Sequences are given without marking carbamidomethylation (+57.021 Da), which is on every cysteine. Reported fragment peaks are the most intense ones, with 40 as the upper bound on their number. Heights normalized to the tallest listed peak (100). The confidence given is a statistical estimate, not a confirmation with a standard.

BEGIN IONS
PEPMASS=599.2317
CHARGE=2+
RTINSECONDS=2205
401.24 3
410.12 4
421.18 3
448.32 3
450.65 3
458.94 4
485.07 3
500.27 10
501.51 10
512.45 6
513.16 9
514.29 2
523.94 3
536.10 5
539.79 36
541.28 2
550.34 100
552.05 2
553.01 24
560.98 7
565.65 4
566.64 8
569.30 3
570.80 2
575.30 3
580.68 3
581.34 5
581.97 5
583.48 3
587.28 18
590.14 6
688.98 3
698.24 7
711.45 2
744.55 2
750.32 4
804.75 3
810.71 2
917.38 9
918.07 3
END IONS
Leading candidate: S[Phospho]LS[Phospho]YSPVER - 95%
Modified residues: phosphorylation on S1 and phosphorylation on S3
Calculated monoisotopic mass: 1196.4516 Da
Matched intensity: 48%
Bond coverage: 4 of 8
From protein: Serine/arginine repetitive matrix protein 2 (Srrm2, Q8BTI8)
Observed mass: 1196.449 Da
Annotated peaks: 550.34 is precursor-H3PO4(2+); 587.28 is y5; 500.27 is y4; 513.16 is b4-H3PO4; 917.38 is y7; 698.24 is b5; 750.32 is y6; 569.30 is y5-H2O; 514.29 is b4-H3PO4+i

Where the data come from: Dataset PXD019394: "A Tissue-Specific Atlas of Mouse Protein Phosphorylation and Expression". The specimen is from Mus musculus. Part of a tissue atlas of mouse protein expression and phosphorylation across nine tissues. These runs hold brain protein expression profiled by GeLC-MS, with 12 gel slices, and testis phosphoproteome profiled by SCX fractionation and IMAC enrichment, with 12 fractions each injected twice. Sample conditions: run type: fraction series; material: testis; extract: phosphopeptides, SCX-IMAC enrichment; fraction: 2. Proteins were proteolysed with trypsin. Note that the data were acquired on LTQ Orbitrap with CID fragmentation. Fragments were measured at unit resolution, so match them within 0.5 m/z.